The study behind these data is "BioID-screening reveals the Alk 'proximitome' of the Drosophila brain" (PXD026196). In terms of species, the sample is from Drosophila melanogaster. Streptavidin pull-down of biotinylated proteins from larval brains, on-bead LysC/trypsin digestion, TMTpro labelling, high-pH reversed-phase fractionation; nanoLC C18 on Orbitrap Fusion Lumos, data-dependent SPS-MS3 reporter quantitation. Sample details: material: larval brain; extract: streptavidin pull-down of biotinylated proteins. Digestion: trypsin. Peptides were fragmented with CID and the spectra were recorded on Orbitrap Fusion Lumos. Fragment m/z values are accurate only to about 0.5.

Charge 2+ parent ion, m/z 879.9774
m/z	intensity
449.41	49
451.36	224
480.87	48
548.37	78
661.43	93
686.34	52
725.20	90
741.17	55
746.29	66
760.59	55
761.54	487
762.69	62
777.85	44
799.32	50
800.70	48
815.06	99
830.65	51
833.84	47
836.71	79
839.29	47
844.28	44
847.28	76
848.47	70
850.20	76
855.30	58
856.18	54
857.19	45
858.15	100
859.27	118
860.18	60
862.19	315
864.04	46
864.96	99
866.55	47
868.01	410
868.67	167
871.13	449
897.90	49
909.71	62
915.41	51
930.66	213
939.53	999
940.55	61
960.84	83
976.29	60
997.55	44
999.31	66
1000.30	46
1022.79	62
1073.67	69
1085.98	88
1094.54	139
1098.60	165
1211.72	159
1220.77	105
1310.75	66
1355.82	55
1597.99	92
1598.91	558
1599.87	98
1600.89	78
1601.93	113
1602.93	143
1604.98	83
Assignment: (+304.21)-GSVLGNQLFSYGGR
Certainty: fairly high
Modifications: a TMTpro tag on the N-terminus
Molecular formula: C72[13C]7H124N20[15N]2O23
Calculated monoisotopic mass: 1757.9385 Da
Error: +1.0 ppm
Matched intensity: 18%
Backbone bonds with an ion: 6 of 13
Protein match: Terribly reduced optic lobes, isoform BD (trol, A0ACD4DAU3)
Position in protein: 2470-2483
Precursor neutral mass: 1757.940 Da
Order not shown by the fragments: G1-S2, G5-Q7, S10-R14
Marked peaks:
686.34: y6
799.32: y7
1098.60: y10
1211.72: y11
1310.75: y12
449.41: b2
548.37: b3
661.43: b4
960.84: b7
1073.67: b8
1220.77: b9
871.13: precursor-H2O 2+